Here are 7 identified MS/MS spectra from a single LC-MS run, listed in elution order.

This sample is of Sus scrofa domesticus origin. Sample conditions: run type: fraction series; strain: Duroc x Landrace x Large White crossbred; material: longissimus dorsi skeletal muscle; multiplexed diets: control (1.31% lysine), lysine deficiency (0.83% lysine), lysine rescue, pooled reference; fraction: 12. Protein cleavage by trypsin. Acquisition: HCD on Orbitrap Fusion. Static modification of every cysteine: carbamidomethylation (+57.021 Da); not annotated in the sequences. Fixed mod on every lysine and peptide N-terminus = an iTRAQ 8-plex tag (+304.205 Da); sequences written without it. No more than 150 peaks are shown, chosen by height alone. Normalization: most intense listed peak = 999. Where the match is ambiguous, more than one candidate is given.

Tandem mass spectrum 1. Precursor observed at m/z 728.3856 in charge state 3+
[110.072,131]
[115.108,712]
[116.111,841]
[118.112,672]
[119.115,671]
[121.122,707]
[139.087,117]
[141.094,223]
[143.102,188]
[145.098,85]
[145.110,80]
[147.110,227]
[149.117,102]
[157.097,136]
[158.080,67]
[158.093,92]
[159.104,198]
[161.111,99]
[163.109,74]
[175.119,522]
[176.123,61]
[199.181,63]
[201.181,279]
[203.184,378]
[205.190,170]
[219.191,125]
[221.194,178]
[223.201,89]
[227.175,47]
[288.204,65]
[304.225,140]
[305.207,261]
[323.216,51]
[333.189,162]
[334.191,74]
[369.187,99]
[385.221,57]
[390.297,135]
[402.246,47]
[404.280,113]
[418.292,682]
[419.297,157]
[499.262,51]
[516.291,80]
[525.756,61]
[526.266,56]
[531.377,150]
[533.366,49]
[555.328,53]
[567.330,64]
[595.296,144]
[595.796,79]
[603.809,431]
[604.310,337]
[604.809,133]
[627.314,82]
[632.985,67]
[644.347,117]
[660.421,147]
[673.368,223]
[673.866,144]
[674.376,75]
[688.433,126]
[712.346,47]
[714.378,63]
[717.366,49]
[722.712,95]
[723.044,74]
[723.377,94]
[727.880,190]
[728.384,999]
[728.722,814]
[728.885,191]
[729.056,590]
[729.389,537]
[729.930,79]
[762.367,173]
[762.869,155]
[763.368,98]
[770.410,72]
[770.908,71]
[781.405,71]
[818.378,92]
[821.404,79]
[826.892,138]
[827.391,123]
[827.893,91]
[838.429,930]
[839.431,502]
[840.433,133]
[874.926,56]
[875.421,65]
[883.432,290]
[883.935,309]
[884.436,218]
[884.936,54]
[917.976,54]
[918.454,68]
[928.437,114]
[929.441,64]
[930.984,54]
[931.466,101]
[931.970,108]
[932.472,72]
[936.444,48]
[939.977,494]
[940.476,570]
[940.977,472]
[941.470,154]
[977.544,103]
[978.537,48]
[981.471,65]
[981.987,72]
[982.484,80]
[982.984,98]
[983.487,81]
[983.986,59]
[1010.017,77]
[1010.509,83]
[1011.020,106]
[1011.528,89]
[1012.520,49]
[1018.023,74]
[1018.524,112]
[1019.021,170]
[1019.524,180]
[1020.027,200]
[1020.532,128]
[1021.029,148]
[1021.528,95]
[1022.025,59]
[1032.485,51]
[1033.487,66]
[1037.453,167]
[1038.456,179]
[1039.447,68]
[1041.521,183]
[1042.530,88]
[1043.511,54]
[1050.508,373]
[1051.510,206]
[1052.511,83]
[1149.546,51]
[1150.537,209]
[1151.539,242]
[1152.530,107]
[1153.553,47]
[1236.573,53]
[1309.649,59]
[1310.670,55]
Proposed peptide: LLETTDRPDGHQNNLR
Estimated probability: 99%
Close rivals: none
Fragment assignments: 110.072 = imm. H, 115.108 = tag reporter, 116.111 = tag reporter, 118.112 = tag reporter, 119.115 = tag reporter, 121.122 = tag reporter, 158.093 = y(1)-17, 175.119 = y(1), 176.123 = y(1) 13C, 288.204 = y(2), 369.187 = internal DRP, 385.221 = y(3)-17, 390.297 = a(1), 402.246 = y(3), 418.292 = b(1), 419.297 = b(1) 13C, 499.262 = y(4)-17, 516.291 = y(4), 525.756 = y(9)^2, 531.377 = b(2), 567.330 = b(7)^2, 595.296 = y(10)-17^2, 595.796 = y(10)-17^2 13C, 603.809 = y(10)^2, 604.310 = y(10)^2 13C, 604.809 = y(10)^2 13C2, 627.314 = y(5)-17, 644.347 = y(5), 660.421 = b(3), 673.368 = b(9)^2, 673.866 = b(9)^2 13C, 722.712 = parent-17^3, 723.044 = parent-17^3 13C, 723.377 = parent-17^3 13C2, 728.384 = parent^3, 728.722 = parent^3 13C, 729.056 = parent^3 13C2, 729.389 = parent^3 13C3, 762.367 = y(13)^2, 762.869 = y(13)^2 13C, 763.368 = y(13)^2 13C2, 770.410 = b(11)^2, 770.908 = b(11)^2 13C, 781.405 = y(6), 818.378 = y(14)-17^2, 821.404 = y(7)-17, 826.892 = y(14)^2, 827.391 = y(14)^2 13C, 827.893 = y(14)^2 13C2, 838.429 = y(7), 839.431 = y(7) 13C, 840.433 = y(7) 13C2, 874.926 = y(15)-17^2, 875.421 = y(15)-17^2 13C, 883.432 = y(15)^2, 883.935 = y(15)^2 13C, 884.436 = y(15)^2 13C2, 884.936 = y(15)^2 13C3, 939.977 = b(14)-17^2, 940.476 = b(14)-17^2 13C, 940.977 = b(14)-17^2 13C2, 941.470 = b(14)-17^2 13C3, 977.544 = b(6), 1032.485 = y(9)-18, 1033.487 = y(9)-17, 1050.508 = y(9), 1051.510 = y(9) 13C, 1052.511 = y(9) 13C2

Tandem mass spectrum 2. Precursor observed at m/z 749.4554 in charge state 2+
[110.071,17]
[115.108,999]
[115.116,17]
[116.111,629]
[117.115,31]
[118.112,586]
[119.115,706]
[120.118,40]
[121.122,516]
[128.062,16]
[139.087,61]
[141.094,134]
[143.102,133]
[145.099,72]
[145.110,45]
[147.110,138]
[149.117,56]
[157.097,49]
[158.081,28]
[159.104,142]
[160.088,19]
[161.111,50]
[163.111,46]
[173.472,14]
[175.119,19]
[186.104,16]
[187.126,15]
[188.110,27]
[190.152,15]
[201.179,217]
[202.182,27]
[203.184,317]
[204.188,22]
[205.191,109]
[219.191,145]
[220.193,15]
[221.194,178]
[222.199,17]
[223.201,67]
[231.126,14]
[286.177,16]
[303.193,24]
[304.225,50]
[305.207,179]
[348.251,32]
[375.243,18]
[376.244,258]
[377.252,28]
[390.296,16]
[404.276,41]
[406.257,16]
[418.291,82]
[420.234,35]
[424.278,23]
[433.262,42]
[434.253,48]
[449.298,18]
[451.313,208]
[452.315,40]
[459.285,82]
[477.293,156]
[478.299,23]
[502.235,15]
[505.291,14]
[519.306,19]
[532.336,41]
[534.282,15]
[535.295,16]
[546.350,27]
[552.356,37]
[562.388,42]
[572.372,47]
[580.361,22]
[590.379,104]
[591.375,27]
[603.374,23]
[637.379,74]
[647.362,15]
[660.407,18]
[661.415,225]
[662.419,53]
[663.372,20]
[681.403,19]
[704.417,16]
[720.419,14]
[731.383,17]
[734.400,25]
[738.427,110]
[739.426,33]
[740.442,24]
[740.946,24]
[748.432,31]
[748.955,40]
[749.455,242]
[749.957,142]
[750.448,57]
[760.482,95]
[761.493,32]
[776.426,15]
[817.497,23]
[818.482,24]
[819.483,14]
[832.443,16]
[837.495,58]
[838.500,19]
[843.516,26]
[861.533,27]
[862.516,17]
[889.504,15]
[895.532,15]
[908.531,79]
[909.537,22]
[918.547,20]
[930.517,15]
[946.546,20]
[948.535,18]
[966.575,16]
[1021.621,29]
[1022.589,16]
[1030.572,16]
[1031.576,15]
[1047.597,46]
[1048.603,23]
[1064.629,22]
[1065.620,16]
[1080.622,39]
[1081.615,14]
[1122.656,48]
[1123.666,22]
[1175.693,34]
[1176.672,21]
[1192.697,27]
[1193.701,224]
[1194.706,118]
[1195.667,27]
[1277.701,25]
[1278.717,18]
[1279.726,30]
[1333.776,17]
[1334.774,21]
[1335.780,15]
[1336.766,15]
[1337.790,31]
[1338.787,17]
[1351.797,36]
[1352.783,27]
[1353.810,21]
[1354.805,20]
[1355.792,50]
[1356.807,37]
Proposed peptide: INATLETK
Estimated probability: 90%
Close rivals: none
Fragment assignments: 115.108 = tag reporter, 115.116 = tag reporter, 116.111 = tag reporter, 117.115 = tag reporter, 118.112 = tag reporter, 119.115 = tag reporter, 120.118 = tag reporter, 121.122 = tag reporter, 390.296 = a(1), 418.291 = b(1), 451.313 = y(1), 452.315 = y(1) 13C, 532.336 = b(2), 552.356 = y(2), 603.374 = b(3), 681.403 = y(3), 704.417 = b(4), 740.442 = parent-18^2, 740.946 = parent-18^2 13C, 749.455 = parent^2, 749.957 = parent^2 13C, 817.497 = b(5), 895.532 = y(5), 918.547 = a(6), 946.546 = b(6), 966.575 = y(6), 1030.572 = b(7)-17, 1031.576 = b(7)-17 13C, 1047.597 = b(7), 1048.603 = b(7) 13C, 1080.622 = y(7)

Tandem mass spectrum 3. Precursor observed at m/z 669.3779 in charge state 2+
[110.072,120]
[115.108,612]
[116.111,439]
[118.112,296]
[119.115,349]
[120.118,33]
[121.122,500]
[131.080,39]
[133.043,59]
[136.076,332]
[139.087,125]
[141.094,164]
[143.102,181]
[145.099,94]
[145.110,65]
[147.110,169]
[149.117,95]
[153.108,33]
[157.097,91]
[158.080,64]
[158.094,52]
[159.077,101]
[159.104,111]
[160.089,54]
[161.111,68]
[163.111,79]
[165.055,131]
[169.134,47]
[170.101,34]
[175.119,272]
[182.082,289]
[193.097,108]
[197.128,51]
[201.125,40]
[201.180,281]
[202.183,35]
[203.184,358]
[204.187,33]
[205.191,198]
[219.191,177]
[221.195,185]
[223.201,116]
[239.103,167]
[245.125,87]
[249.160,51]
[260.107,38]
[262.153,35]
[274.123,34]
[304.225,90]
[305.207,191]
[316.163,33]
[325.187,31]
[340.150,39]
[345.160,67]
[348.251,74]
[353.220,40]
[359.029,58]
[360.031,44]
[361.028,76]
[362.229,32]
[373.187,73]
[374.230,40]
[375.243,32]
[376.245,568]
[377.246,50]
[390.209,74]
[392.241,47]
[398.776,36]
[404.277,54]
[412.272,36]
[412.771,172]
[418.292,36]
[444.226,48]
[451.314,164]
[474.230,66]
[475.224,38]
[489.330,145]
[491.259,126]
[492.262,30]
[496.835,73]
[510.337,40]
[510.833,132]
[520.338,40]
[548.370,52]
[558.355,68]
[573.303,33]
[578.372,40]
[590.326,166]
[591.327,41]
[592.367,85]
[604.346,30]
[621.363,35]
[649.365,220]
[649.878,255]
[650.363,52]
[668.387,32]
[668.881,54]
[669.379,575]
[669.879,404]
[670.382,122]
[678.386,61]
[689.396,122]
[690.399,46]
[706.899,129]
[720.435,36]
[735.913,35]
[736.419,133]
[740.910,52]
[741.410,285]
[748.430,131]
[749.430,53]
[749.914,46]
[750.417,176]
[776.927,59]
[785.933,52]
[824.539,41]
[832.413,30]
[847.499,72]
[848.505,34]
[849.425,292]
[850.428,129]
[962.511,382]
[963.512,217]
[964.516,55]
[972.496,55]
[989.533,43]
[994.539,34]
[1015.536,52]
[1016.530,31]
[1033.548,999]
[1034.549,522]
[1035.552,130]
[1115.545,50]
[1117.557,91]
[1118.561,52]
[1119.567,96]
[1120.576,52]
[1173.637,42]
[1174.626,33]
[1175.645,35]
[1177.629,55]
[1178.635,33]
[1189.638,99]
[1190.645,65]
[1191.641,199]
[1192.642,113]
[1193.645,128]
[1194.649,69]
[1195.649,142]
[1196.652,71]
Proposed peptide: ALCVVTGASR
Estimated probability: 99%
Close rivals: none
Fragment assignments: 115.108 = tag reporter, 116.111 = tag reporter, 118.112 = tag reporter, 119.115 = tag reporter, 120.118 = tag reporter, 121.122 = tag reporter, 133.043 = imm. C(cam), 158.094 = y(1)-17, 175.119 = y(1), 245.125 = y(2)-17, 262.153 = y(2), 316.163 = y(3)-17, 348.251 = a(1), 373.187 = y(4)-17, 376.245 = b(1), 377.246 = b(1) 13C, 390.209 = y(4), 474.230 = y(5)-17, 489.330 = b(2), 491.259 = y(5), 492.262 = y(5) 13C, 573.303 = y(6)-17, 590.326 = y(6), 591.327 = y(6) 13C, 621.363 = a(3), 649.365 = b(3), 650.363 = b(3) 13C, 669.379 = parent^2, 669.879 = parent^2 13C, 670.382 = parent^2 13C2, 689.396 = y(7), 690.399 = y(7) 13C, 720.435 = a(4), 748.430 = b(4), 749.430 = b(4) 13C, 847.499 = b(5), 848.505 = b(5) 13C, 849.425 = y(8), 850.428 = y(8) 13C, 962.511 = y(9), 963.512 = y(9) 13C, 964.516 = y(9) 13C2

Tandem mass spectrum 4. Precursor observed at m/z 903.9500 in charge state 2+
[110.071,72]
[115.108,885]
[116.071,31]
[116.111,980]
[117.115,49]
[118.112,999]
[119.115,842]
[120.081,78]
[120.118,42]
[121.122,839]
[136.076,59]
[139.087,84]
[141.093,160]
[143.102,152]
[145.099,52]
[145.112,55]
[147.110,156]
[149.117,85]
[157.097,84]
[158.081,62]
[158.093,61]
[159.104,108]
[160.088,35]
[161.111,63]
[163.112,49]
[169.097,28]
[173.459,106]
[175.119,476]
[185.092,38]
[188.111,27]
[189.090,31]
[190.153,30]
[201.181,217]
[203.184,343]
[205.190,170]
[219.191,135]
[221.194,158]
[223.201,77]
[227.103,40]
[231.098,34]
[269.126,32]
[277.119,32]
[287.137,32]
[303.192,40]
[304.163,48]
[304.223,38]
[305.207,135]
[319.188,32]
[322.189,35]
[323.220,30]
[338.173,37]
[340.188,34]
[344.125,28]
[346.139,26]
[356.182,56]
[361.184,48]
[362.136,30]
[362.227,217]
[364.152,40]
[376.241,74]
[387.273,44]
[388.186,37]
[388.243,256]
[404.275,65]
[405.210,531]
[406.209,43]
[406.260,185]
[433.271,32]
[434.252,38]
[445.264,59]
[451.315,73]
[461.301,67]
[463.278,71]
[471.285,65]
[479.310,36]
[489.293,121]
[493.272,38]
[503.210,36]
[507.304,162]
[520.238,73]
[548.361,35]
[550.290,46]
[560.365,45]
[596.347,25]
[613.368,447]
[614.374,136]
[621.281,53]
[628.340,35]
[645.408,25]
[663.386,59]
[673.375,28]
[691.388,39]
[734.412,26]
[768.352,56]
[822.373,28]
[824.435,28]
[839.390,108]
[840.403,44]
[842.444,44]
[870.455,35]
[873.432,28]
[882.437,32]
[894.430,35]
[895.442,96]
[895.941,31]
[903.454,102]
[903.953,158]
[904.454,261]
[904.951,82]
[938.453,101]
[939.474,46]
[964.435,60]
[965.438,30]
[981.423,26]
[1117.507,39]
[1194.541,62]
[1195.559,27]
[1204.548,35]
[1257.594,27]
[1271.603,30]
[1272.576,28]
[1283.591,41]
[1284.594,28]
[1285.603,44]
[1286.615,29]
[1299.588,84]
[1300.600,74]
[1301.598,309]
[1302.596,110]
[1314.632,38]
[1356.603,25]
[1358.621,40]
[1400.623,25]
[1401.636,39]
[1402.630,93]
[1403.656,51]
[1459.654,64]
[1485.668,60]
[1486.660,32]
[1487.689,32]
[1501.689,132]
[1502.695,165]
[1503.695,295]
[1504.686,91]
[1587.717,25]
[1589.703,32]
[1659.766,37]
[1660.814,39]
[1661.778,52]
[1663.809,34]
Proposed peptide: GMGLACGQDPELVR
Estimated probability: 98%
Close rivals: none
Fragment assignments: 115.108 = tag reporter, 116.111 = tag reporter, 117.115 = tag reporter, 118.112 = tag reporter, 119.115 = tag reporter, 120.118 = tag reporter, 121.122 = tag reporter, 158.093 = y(1)-17, 175.119 = y(1), 305.207 = intact tag, 362.227 = b(1), 387.273 = y(3), 493.272 = b(2), 550.290 = b(3), 596.347 = y(5)-17, 613.368 = y(5), 614.374 = y(5) 13C, 663.386 = b(4), 734.412 = b(5), 894.430 = b(6), 895.442 = parent-17^2, 895.941 = parent-17^2 13C, 903.953 = parent^2, 904.454 = parent^2 13C, 904.951 = parent^2 13C2, 1194.541 = b(9), 1257.594 = y(11), 1314.632 = y(12), 1402.630 = b(11)-18

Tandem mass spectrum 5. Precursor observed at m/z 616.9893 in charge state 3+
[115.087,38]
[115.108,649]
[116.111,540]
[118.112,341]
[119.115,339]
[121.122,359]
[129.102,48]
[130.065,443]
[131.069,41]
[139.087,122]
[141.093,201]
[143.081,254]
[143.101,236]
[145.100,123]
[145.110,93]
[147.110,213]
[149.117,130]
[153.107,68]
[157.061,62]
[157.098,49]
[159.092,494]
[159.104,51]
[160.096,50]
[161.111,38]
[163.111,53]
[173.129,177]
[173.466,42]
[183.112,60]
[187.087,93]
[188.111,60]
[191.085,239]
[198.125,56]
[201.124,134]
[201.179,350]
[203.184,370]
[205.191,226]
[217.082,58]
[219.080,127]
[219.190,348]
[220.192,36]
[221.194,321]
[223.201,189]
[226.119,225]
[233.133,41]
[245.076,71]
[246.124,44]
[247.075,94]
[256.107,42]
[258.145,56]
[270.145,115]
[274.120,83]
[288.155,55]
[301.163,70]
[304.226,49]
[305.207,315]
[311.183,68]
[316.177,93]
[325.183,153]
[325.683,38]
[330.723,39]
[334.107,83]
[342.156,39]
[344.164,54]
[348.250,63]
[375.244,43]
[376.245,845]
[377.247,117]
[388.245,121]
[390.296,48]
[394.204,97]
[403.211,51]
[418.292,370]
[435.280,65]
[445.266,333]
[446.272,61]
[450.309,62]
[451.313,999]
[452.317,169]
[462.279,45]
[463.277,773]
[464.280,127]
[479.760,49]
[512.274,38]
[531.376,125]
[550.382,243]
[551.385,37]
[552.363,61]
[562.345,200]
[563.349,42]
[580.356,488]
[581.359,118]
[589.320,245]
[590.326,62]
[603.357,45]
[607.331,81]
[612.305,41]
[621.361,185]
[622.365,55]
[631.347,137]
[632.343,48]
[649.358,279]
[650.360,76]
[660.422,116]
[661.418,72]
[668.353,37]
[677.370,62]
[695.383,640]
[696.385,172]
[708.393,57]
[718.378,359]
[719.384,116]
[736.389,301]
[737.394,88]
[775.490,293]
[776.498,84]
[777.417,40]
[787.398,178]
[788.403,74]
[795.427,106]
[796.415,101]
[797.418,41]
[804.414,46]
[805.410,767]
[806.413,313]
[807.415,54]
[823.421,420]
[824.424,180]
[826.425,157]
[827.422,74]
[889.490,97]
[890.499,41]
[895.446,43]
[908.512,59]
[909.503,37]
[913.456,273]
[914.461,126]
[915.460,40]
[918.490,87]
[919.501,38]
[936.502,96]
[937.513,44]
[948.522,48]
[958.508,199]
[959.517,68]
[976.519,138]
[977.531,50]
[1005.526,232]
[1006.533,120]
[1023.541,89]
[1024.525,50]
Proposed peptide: ASWSSLSMDEK
Estimated probability: 99%
Close rivals: none
Fragment assignments: 115.108 = tag reporter, 116.111 = tag reporter, 118.112 = tag reporter, 119.115 = tag reporter, 121.122 = tag reporter, 159.092 = imm. W, 160.096 = imm. W 13C, 173.129 = internal SL-28, 183.112 = internal SL-18, 191.085 = internal SM-28, 201.124 = internal SL, 217.082 = internal DE-28, 219.080 = internal SM, 245.076 = internal DE, 246.124 = internal SW-28, 247.075 = internal MD, 256.107 = internal SW-18, 270.145 = internal SSL-18, 274.120 = internal SW, 288.155 = internal SSL, 334.107 = internal SMD, 348.250 = a(1), 376.245 = b(1), 377.247 = b(1) 13C, 435.280 = a(2), 445.266 = b(2)-18, 446.272 = b(2)-18 13C, 451.313 = y(1), 452.317 = y(1) 13C, 463.277 = b(2), 464.280 = b(2) 13C, 562.345 = y(2)-18, 563.349 = y(2)-18 13C, 580.356 = y(2), 581.359 = y(2) 13C, 621.361 = a(3), 622.365 = a(3) 13C, 631.347 = b(3)-18, 649.358 = b(3), 650.360 = b(3) 13C, 677.370 = y(3)-18, 695.383 = y(3), 696.385 = y(3) 13C, 708.393 = a(4), 718.378 = b(4)-18, 719.384 = b(4)-18 13C, 736.389 = b(4), 737.394 = b(4) 13C, 795.427 = a(5), 805.410 = b(5)-18, 806.413 = b(5)-18 13C, 807.415 = b(5)-18 13C2, 823.421 = b(5), 824.424 = b(5) 13C, 826.425 = y(4), 827.422 = y(4) 13C, 895.446 = y(5)-18, 908.512 = a(6), 913.456 = y(5), 914.461 = y(5) 13C, 915.460 = y(5) 13C2, 918.490 = b(6)-18, 919.501 = b(6)-18 13C, 936.502 = b(6), 937.513 = b(6) 13C, 1005.526 = b(7)-18, 1006.533 = b(7)-18 13C, 1023.541 = b(7)

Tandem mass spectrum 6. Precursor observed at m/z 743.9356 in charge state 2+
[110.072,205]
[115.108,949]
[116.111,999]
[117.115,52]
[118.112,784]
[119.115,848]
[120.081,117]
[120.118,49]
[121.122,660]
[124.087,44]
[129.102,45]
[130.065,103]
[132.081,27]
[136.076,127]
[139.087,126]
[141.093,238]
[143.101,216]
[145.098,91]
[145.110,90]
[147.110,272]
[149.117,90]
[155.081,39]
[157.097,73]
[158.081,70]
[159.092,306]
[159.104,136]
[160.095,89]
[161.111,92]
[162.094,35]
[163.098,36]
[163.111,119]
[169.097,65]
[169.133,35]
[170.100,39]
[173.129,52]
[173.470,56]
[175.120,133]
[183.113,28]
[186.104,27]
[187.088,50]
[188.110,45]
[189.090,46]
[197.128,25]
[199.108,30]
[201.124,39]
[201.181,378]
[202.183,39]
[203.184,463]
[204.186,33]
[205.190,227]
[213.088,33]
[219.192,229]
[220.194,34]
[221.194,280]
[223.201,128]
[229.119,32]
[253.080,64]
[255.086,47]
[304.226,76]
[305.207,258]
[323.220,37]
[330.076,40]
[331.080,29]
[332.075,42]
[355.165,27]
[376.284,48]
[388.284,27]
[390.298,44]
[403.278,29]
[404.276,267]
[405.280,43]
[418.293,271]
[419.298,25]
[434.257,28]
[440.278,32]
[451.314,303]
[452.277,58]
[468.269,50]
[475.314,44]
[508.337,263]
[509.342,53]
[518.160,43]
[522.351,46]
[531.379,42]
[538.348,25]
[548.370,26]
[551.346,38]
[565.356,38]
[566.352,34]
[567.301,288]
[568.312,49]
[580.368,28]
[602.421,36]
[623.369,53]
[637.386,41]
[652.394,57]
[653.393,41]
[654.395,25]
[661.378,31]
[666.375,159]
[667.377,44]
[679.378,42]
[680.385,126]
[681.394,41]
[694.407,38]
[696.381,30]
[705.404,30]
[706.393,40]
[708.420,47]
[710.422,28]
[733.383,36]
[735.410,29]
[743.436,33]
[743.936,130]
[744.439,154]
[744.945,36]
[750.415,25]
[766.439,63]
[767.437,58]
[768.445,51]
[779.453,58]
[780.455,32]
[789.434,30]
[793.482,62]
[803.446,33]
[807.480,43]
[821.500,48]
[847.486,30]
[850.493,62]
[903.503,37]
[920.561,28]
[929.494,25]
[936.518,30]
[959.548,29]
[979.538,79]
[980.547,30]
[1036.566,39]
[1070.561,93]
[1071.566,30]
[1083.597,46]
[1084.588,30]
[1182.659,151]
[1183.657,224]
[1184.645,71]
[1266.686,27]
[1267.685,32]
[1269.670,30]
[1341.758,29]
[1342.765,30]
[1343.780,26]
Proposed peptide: FDIIADGK
Estimated probability: 90%
Close rivals: none
Fragment assignments: 115.108 = tag reporter, 116.111 = tag reporter, 117.115 = tag reporter, 118.112 = tag reporter, 119.115 = tag reporter, 120.118 = tag reporter, 121.122 = tag reporter, 451.314 = y(1), 452.277 = b(1), 508.337 = y(2), 509.342 = y(2) 13C, 567.301 = b(2), 623.369 = y(3), 652.394 = a(3), 653.393 = a(3) 13C, 654.395 = a(3) 13C2, 680.385 = b(3), 681.394 = b(3) 13C, 694.407 = y(4), 735.410 = parent-17^2, 743.936 = parent^2, 744.439 = parent^2 13C, 744.945 = parent^2 13C2, 793.482 = b(4), 807.480 = y(5), 920.561 = y(6), 979.538 = b(6), 980.547 = b(6) 13C, 1036.566 = b(7)

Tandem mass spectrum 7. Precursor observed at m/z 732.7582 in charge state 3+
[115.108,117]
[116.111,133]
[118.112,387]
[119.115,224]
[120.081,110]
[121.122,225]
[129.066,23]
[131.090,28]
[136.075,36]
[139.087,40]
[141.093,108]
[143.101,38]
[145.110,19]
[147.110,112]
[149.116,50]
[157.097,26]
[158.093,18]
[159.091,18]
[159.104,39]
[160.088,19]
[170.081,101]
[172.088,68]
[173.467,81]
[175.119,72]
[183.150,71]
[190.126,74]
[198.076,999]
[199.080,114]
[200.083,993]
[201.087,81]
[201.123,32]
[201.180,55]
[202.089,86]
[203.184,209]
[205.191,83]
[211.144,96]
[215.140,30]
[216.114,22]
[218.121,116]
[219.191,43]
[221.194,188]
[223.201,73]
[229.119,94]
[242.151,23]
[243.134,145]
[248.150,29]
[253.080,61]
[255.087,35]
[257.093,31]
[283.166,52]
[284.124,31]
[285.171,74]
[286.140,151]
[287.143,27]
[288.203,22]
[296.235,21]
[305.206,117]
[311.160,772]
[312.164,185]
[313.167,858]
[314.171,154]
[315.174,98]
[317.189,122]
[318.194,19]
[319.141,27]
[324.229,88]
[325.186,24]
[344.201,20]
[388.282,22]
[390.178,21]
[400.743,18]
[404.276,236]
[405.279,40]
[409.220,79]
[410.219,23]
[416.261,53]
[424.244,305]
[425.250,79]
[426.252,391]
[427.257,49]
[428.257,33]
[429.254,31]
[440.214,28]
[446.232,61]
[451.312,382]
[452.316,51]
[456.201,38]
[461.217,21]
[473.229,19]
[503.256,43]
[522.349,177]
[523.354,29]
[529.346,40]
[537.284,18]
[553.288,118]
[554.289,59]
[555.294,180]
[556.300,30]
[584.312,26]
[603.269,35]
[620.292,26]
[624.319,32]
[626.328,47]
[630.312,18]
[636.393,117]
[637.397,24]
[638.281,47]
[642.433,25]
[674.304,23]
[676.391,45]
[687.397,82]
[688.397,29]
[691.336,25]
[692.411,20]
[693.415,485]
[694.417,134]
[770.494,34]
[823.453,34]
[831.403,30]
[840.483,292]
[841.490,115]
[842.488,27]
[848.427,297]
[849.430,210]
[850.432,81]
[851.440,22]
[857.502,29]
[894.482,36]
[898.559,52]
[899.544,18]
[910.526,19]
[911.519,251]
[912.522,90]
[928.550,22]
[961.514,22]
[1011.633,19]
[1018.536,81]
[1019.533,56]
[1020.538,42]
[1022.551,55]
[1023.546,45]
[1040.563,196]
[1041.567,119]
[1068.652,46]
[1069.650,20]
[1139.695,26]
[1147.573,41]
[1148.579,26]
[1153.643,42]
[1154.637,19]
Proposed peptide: VPADLGAEAGLQQLLGALR
Estimated probability: 90%
Close rivals: none
Fragment assignments: 115.108 = tag reporter, 116.111 = tag reporter, 118.112 = tag reporter, 119.115 = tag reporter, 121.122 = tag reporter, 158.093 = y(1)-17, 175.119 = y(1), 288.203 = y(2), 404.276 = b(1), 405.279 = b(1) 13C, 416.261 = y(4), 529.346 = y(5), 642.433 = y(6), 687.397 = b(4), 688.397 = b(4) 13C, 770.494 = y(7), 857.502 = b(6), 910.526 = b(7)-18, 928.550 = b(7), 1011.633 = y(9), 1068.652 = y(10), 1069.650 = y(10) 13C, 1139.695 = y(11)